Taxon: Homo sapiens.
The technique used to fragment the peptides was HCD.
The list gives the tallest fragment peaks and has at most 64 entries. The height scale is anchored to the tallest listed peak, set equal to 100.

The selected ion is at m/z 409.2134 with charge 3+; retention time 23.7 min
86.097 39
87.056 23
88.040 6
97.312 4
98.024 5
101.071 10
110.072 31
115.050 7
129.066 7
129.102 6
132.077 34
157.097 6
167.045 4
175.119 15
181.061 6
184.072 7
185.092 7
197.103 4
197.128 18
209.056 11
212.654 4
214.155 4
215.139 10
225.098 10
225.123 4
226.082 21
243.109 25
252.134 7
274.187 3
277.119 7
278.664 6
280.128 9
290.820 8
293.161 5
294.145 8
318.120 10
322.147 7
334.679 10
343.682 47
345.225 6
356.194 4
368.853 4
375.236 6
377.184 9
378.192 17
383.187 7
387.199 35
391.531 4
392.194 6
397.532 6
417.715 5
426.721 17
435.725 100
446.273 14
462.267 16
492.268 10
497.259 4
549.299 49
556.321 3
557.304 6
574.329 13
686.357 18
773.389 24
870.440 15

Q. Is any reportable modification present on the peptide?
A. No reportable modification.

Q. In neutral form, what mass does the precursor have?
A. Neutral mass: 1224.618 Da; formula: (m/z − 1.00728) × 3.

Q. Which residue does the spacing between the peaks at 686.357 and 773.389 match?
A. Taking the difference yields 87.032, in agreement with serine (S), residue mass 87.032.

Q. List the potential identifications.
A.
* NQIPSHSSSIR, probability 99%

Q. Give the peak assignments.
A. 86.097 -> L/I immonium | 87.056 -> a(1) | 101.071 -> Q immonium | 110.072 -> H immonium | 157.097 -> internal PS-CO | 175.119 -> y(1) | 185.092 -> internal PS | 225.098 -> b(2)-H2O | 226.082 -> b(2)-NH3 | 243.109 -> b(2) | 290.820 -> y(8)+++ | 334.679 -> y(6)-H2O++ | 343.682 -> y(6)++ | 356.194 -> b(3) | 375.236 -> y(3) | 378.192 -> y(7)-H2O++ | 387.199 -> y(7)++ | 426.721 -> y(8)-H2O++ | 435.725 -> y(8)++ | 462.267 -> y(4) | 492.268 -> y(9)++ | 549.299 -> y(5) | 686.357 -> y(6) | 773.389 -> y(7) | 870.440 -> y(8)